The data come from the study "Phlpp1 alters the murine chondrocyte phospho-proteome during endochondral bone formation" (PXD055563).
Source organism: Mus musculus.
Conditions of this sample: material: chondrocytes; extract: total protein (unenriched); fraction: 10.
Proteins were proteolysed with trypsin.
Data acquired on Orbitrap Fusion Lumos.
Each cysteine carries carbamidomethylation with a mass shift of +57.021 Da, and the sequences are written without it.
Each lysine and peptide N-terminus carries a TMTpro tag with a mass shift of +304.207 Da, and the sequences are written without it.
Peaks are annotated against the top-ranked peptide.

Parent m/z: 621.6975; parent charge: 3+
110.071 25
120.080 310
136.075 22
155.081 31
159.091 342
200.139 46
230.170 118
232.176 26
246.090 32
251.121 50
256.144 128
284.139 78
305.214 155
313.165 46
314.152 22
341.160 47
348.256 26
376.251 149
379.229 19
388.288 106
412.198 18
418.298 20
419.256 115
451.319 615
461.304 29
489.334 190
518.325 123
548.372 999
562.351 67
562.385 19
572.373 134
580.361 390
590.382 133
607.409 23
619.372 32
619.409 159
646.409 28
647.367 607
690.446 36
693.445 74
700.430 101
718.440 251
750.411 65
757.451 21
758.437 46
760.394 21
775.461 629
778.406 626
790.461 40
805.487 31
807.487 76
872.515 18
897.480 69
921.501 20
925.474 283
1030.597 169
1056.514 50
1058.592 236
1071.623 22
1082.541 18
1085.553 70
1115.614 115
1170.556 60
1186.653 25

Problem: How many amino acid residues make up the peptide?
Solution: A total of 11 residues.

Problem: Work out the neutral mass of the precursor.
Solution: Taking the proton mass 1.00728 off the m/z and then multiplying by 3 gives 1862.071 Da.

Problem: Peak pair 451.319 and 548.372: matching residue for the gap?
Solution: The observed gap, 97.053, agrees with the residue mass of proline (P), 97.053.

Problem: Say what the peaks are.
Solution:
ion	m/z
internal GP	155.08
imm(W)	159.09
internal PW-CO	256.14
internal PW	284.14
intact tag	305.21
internal GPW	341.16
a_1	348.26
b_1	376.25
y_1	451.32
b_2	489.33
y_2	548.37
a_3	562.39
b_3-H2O	572.37
b_3	590.38
y_3	619.41
a_4	690.45
b_4-H2O	700.43
b_4	718.44
b_5-H2O	757.45
b_5-NH3	758.44
b_5	775.46
y_4	805.49
b_6	872.52
a_7	1030.60
b_7	1058.59

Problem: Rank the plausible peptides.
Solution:
1. ALTQGPWWAPK 0.99
Likely co-fragmented peptide: NVEMFMNIEK, charge 3, m/z 621.67; its peaks: b_2 518.33, y_2 580.36, b_3 647.37, y_3 693.45, b_4 778.41, y_4 807.49, b_5 925.47, b_6 1056.51, b_7 1170.56